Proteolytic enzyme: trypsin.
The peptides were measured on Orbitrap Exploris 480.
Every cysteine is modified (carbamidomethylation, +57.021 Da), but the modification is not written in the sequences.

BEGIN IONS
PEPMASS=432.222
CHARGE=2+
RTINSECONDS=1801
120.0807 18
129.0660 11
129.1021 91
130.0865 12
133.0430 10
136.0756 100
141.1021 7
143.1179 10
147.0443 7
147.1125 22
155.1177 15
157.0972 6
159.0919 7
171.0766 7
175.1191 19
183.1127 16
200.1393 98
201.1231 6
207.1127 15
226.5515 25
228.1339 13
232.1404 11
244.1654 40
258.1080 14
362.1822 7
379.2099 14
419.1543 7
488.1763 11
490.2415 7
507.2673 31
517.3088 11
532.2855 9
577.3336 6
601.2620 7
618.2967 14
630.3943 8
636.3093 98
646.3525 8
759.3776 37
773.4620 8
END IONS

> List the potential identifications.
NIEQFGR
How sure: 0.99

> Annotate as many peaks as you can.
m/z 175.1191: y1
m/z 232.1404: y2
m/z 379.2099: y3
m/z 507.2673: y4
m/z 636.3093: y5
m/z 228.1339: b2
m/z 362.1822: y3-NH3
m/z 490.2415: y4-NH3
m/z 618.2967: y5-H2O
m/z 200.1393: a2
m/z 120.0807: immonium F